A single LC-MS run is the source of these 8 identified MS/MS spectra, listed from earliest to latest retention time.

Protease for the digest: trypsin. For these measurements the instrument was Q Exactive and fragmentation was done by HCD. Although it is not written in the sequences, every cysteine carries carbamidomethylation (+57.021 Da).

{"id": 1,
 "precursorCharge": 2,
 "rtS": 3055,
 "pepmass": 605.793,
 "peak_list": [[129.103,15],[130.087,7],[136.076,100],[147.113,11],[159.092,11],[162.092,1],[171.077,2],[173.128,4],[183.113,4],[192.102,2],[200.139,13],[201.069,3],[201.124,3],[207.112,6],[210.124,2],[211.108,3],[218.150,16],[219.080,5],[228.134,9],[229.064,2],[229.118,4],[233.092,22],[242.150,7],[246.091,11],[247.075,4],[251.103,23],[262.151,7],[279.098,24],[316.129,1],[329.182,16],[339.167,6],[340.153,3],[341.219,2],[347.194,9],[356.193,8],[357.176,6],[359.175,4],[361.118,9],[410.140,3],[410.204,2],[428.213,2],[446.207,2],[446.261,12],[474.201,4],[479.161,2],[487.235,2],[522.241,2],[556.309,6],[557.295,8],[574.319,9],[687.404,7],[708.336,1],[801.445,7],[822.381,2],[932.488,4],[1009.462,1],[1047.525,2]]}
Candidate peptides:
1. YDMNIQVEAK (prob. 99%)
Assigned peaks: 129.103 (y1-H2O), 130.087 (y1-NH3), 136.076 (imm(Y)), 147.113 (y1), 200.139 (y2-H2O), 201.124 (y2-NH3), 211.108 (internal-VE-H2O), 218.150 (y2), 219.080 (internal-DM-CO), 228.134 (internal-NI), 229.118 (internal-VE), 242.150 (internal-IQ), 246.091 (internal-MN), 247.075 (internal-DM), 251.103 (a2), 279.098 (b2), 329.182 (y3-H2O), 339.167 (internal-QVE-H2O), 341.219 (internal-IQV), 347.194 (y3), 356.193 (internal-NIQ), 357.176 (internal-QVE), 359.175 (internal-MNI), 361.118 (internal-DMN), 410.140 (b3), 428.213 (internal-QVEA), 446.261 (y4), 474.201 (internal-DMNI), 487.235 (internal-MNIQ), 556.309 (y5-H2O), 557.295 (y5-NH3), 574.319 (y5), 687.404 (y6), 801.445 (y7), 932.488 (y8), 1047.525 (y9)

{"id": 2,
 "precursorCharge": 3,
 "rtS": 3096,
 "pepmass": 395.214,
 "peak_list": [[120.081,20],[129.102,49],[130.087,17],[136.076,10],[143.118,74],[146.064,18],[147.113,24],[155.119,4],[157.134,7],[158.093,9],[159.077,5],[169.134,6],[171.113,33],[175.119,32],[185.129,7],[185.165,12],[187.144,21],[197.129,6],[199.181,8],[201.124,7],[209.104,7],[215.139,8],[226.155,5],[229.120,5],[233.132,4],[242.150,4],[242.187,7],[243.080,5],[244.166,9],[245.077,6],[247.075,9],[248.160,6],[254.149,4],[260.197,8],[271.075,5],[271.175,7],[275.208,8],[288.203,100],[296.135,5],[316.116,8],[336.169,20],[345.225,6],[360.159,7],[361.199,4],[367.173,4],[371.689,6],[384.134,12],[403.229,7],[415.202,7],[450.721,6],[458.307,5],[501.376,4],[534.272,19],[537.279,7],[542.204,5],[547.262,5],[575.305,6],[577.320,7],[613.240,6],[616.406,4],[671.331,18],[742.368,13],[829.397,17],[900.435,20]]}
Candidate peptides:
1. LGIASAHMDLR (prob. 99%)
Assigned peaks: 143.118 (a2), 157.134 (internal-IA-CO), 158.093 (y1-NH3), 159.077 (internal-AS), 171.113 (b2), 175.119 (y1), 185.129 (internal-IA), 201.124 (internal-DL-CO), 209.104 (internal-AH), 229.120 (internal-DL), 242.150 (internal-GIA), 247.075 (internal-MD), 271.175 (y2-NH3), 288.203 (y2), 296.135 (internal-SAH), 336.169 (y5++), 360.159 (internal-MDL), 367.173 (internal-ASAH), 371.689 (y6++), 384.134 (internal-HMD), 403.229 (y3), 415.202 (y7++), 450.721 (y8++), 534.272 (y4), 671.331 (y5), 742.368 (y6), 829.397 (y7), 900.435 (y8)

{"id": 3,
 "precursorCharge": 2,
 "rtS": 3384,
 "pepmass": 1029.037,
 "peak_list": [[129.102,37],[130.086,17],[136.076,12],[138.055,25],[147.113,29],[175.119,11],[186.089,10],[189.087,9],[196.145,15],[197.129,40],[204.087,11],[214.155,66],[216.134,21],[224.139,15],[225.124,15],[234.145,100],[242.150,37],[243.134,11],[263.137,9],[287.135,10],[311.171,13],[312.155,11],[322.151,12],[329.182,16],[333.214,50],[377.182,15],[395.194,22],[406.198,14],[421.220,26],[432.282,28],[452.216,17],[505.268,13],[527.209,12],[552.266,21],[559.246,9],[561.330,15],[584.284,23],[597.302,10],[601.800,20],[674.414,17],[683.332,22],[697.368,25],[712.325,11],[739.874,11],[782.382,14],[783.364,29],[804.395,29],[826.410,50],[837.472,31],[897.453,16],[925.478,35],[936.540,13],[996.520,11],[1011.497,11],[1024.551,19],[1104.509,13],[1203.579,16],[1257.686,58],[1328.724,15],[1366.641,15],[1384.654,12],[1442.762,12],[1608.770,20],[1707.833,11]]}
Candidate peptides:
1. QLSTGQNAPSHVYLEVVSK (prob. 99%)
Assigned peaks: 129.102 (y1-H2O), 130.086 (y1-NH3), 136.076 (imm(Y)), 147.113 (y1), 186.089 (internal-GQ), 189.087 (internal-ST), 214.155 (a2), 216.134 (y2-H2O), 224.139 (b2-H2O), 225.124 (b2-NH3), 234.145 (y2), 242.150 (b2), 243.134 (internal-LE), 263.137 (internal-VY), 287.135 (internal-TGQ), 311.171 (b3-H2O), 312.155 (b3-NH3), 322.151 (internal-PSH), 329.182 (b3), 333.214 (y3), 406.198 (internal-YLE), 421.220 (internal-PSHV), 432.282 (y4), 505.268 (internal-VYLE), 552.266 (b11-H2O++), 561.330 (y5), 584.284 (internal-PSHVY), 597.302 (b6-H2O), 601.800 (b12-H2O++), 674.414 (y6), 683.332 (b13-H2O++), 697.368 (internal-PSHVYL), 712.325 (b7-NH3), 739.874 (b14-H2O++), 782.382 (b8-H2O), 783.364 (b8-NH3), 804.395 (b15-H2O++), 837.472 (y7), 936.540 (y8), 1104.509 (b11-NH3), 1203.579 (b12-NH3), 1257.686 (y11), 1328.724 (y12), 1366.641 (b13-NH3), 1442.762 (y13), 1608.770 (b15-NH3), 1707.833 (b16-NH3)

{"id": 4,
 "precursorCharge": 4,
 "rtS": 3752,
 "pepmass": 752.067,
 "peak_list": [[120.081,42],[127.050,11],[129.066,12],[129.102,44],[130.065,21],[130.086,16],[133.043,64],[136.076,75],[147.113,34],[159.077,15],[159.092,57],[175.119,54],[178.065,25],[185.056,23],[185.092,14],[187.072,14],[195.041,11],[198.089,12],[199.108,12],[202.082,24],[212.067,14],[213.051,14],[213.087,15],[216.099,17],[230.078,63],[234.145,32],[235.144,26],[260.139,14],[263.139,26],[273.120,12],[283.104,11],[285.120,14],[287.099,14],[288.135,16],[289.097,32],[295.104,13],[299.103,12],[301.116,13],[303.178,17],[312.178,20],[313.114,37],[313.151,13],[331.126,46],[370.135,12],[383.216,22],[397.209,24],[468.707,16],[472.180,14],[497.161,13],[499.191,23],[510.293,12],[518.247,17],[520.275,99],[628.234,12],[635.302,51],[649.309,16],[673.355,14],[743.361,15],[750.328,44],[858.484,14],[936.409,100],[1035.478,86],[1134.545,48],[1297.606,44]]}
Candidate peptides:
1. DNTWENSACQGDSGSVYVVWDDHAHR (prob. 90%)
Assigned peaks: 133.043 (imm(C(cam))), 136.076 (imm(Y)), 159.077 (internal-SA), 159.092 (imm(W)), 175.119 (y1), 198.089 (internal-NT-H2O), 202.082 (a2), 212.067 (b2-H2O), 213.051 (b2-NH3), 216.099 (internal-NT), 230.078 (b2), 235.144 (internal-VY-CO), 260.139 (internal-TW-CO), 263.139 (internal-VY), 273.120 (internal-NSA), 288.135 (internal-TW), 289.097 (internal-CQ), 301.116 (internal-QGD), 312.178 (y2), 313.114 (b3-H2O), 331.126 (b3), 383.216 (y3), 468.707 (y7++), 499.191 (b4-H2O), 518.247 (y8++), 520.275 (y4), 628.234 (b5-H2O), 635.302 (y5), 649.309 (y10++), 750.328 (y6), 936.409 (y7), 1035.478 (y8), 1134.545 (y9), 1297.606 (y10)

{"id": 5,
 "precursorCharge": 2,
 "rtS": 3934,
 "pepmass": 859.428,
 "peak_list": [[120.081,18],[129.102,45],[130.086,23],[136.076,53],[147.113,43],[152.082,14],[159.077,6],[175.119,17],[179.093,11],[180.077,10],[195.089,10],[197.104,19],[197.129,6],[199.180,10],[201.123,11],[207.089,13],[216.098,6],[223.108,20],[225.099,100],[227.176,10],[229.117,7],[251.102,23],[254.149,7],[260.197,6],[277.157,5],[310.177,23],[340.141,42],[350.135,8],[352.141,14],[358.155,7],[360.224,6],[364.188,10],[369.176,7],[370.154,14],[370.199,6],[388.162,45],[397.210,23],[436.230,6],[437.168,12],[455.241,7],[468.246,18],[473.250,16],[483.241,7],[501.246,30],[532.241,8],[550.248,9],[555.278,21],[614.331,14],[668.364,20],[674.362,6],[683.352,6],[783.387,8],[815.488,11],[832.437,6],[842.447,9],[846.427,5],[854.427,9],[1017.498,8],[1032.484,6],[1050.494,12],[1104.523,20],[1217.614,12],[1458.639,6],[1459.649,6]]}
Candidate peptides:
1. HSYIISYADLSASYK (prob. 99%)
Assigned peaks: 129.102 (y1-H2O), 130.086 (y1-NH3), 136.076 (imm(Y)), 147.113 (y1), 159.077 (internal-SA), 197.104 (a2), 199.180 (internal-II-CO), 201.123 (internal-IS), 207.089 (b2-H2O), 223.108 (internal-SY-CO), 225.099 (b2), 227.176 (internal-II), 229.117 (internal-DL), 251.102 (internal-SY), 277.157 (internal-YI), 310.177 (y2), 350.135 (internal-YAD), 364.188 (internal-SYI), 370.154 (b3-H2O), 388.162 (b3), 397.210 (y3), 437.168 (internal-SYAD), 468.246 (y4), 473.250 (a4), 483.241 (b4-H2O), 501.246 (b4), 555.278 (y5), 614.331 (b5), 668.364 (y6), 683.352 (b6-H2O), 783.387 (y7), 854.427 (y8), 1017.498 (y9), 1032.484 (b9-H2O), 1050.494 (b9), 1104.523 (y10), 1217.614 (y11)

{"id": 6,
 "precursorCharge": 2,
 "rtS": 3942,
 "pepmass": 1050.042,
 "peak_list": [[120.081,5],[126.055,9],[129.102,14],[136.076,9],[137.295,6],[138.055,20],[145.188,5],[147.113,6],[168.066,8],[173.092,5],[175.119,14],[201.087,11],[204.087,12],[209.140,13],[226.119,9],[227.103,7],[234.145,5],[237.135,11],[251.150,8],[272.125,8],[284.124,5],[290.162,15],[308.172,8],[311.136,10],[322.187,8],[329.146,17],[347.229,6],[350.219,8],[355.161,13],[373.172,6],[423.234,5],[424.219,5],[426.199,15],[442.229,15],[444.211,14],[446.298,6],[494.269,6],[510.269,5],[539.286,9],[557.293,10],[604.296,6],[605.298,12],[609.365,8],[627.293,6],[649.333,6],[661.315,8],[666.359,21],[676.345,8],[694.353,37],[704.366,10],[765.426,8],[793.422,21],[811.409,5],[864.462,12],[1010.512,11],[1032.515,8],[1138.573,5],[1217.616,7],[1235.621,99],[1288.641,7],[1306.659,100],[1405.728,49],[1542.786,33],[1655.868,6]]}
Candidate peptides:
1. AEATALHVAPQGAAMAVSTFR (prob. 99%)
Assigned peaks: 120.081 (imm(F)), 173.092 (a2), 175.119 (y1), 201.087 (b2), 209.140 (internal-HV-CO), 226.119 (internal-PQ), 237.135 (internal-HV), 251.150 (internal-LH), 272.125 (b3), 308.172 (internal-HVA), 322.187 (y2), 350.219 (internal-LHV), 355.161 (b4-H2O), 373.172 (b4), 423.234 (y3), 426.199 (b5-H2O), 444.211 (b5), 510.269 (y4), 539.286 (b6-H2O), 557.293 (b6), 666.359 (a7), 676.345 (b7-H2O), 694.353 (b7), 765.426 (a8), 793.422 (b8), 811.409 (y7), 864.462 (b9), 1010.512 (y10), 1138.573 (y11), 1235.621 (y12), 1306.659 (y13), 1405.728 (y14), 1542.786 (y15), 1655.868 (y16)

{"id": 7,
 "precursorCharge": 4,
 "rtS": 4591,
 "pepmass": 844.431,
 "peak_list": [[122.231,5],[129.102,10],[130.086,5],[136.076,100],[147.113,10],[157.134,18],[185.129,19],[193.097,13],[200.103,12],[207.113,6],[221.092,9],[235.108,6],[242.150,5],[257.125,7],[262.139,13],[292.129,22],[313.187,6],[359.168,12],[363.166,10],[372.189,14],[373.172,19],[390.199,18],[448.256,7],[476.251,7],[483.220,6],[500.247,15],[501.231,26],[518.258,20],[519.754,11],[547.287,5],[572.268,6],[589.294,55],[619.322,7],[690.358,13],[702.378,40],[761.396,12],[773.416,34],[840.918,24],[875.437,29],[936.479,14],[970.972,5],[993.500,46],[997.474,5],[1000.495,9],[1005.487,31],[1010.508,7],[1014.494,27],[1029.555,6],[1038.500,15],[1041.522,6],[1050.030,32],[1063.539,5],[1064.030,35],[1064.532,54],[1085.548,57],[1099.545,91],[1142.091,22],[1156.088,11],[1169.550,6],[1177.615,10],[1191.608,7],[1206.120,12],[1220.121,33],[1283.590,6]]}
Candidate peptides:
1. SRDFLAANYMNLQRPYSVAIAGYALAQQDK (prob. 99%)
Assigned peaks: 129.102 (y1-H2O), 130.086 (y1-NH3), 136.076 (imm(Y)), 147.113 (y1), 157.134 (internal-LA-CO), 185.129 (internal-LA), 193.097 (internal-GY-CO), 200.103 (internal-AQ), 207.113 (internal-YA-CO), 221.092 (internal-GY), 235.108 (internal-YA), 242.150 (internal-LQ), 257.125 (internal-QQ), 262.139 (y2), 292.129 (internal-AGY), 313.187 (internal-LAQ), 359.168 (b3), 363.166 (internal-AGYA), 372.189 (y3-H2O), 373.172 (y3-NH3), 390.199 (y3), 500.247 (y4-H2O), 501.231 (y4-NH3), 518.258 (y4), 519.754 (b9++), 572.268 (y5-NH3), 589.294 (y5), 619.322 (b5), 690.358 (b6), 702.378 (y6), 761.396 (b7), 773.416 (y7), 840.918 (b14++), 875.437 (b8), 936.479 (y8), 970.972 (b16++), 993.500 (y9), 1005.487 (b17-H2O++), 1010.508 (a9), 1014.494 (b17++), 1038.500 (b9), 1064.030 (b18++), 1064.532 (y10), 1099.545 (b19++), 1156.088 (b20++), 1169.550 (b10), 1177.615 (y11), 1191.608 (b21++), 1220.121 (b22++), 1283.590 (b11)

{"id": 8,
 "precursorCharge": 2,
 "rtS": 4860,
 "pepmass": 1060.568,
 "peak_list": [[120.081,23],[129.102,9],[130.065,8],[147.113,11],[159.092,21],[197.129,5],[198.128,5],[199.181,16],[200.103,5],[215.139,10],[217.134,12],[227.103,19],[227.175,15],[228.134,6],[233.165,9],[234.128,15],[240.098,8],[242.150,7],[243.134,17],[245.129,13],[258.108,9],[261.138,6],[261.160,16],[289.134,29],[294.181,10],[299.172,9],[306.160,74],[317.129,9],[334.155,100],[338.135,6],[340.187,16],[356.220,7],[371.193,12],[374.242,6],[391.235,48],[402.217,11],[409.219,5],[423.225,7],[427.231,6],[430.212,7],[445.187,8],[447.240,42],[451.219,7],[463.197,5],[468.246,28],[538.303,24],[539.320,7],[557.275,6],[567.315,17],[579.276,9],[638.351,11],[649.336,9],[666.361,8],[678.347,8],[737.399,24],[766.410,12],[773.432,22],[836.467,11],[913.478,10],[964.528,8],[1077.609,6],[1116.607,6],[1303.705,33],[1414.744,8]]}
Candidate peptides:
1. WFLLEQPEIQVAQFPFK (prob. 99%)
Assigned peaks: 120.081 (imm(F)), 129.102 (y1-H2O), 147.113 (y1), 159.092 (imm(W)), 199.181 (internal-LL-CO), 200.103 (internal-AQ), 215.139 (internal-LE-CO), 217.134 (internal-FP-CO), 227.103 (internal-PE), 227.175 (internal-LL), 228.134 (internal-QV), 233.165 (internal-FL-CO), 240.098 (internal-EQ-H2O), 242.150 (internal-IQ), 243.134 (internal-LE), 245.129 (internal-FP), 258.108 (internal-EQ), 261.160 (internal-FL), 294.181 (y2), 299.172 (internal-QVA), 306.160 (a2), 334.155 (b2), 340.187 (internal-PEI), 356.220 (internal-LLE), 371.193 (internal-LEQ), 374.242 (internal-FLL), 391.235 (y3), 427.231 (internal-QVAQ), 447.240 (b3), 468.246 (internal-LEQP), 538.303 (y4), 567.315 (internal-PEIQV), 638.351 (internal-PEIQVA), 649.336 (y5-NH3), 666.361 (y5), 737.399 (y6), 836.467 (y7), 964.528 (y8), 1077.609 (y9), 1303.705 (y11), 1414.744 (y12-NH3)